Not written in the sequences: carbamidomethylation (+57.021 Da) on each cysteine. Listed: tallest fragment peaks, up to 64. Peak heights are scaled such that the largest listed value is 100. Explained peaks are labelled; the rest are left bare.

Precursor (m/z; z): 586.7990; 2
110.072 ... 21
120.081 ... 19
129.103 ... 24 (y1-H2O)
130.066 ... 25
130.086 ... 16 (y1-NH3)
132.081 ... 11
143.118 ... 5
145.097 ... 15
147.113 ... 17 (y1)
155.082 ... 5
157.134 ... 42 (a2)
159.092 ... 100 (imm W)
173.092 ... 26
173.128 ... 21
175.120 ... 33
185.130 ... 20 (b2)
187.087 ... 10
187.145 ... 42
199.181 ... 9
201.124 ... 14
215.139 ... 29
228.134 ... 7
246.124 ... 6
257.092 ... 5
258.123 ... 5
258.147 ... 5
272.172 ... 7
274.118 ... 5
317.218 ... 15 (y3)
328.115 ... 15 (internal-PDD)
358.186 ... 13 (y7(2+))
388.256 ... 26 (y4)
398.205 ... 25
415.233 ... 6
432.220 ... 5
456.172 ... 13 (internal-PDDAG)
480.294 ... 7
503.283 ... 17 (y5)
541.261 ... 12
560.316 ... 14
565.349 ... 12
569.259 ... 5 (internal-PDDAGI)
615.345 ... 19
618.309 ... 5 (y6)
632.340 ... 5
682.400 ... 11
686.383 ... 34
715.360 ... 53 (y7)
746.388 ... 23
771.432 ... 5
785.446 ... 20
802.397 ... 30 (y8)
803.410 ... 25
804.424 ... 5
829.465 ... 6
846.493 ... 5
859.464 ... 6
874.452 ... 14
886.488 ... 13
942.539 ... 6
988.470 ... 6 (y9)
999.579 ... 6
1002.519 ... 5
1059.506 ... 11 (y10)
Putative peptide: IAWSPDDAGIK
Confidence: 0.99
Close rivals: none close
Elemental formula: C53H81N13O17; Calculated monoisotopic mass: 1171.5873 Da; Matched intensity: 41%; Cleavages seen: 9 of 10; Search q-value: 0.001; Protein match: Cofilin (NCU01587, V5IPJ8); Protein positions: 98-108; Taxon: Neurospora crassa; Peptide ends: one end was not made by the enzyme

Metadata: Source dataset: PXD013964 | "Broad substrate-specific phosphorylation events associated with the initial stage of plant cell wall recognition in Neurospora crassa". Organism(s): Neurospora crassa. Experimental condition: strain: FGSC 2489; genotype: wild type; medium: Vogel's salts, pre-grown on 2% sucrose; treatment: D-xylose; dose: 2 mM; time: 2 minute. The enzyme used for digestion was trypsin. The data come from Q Exactive.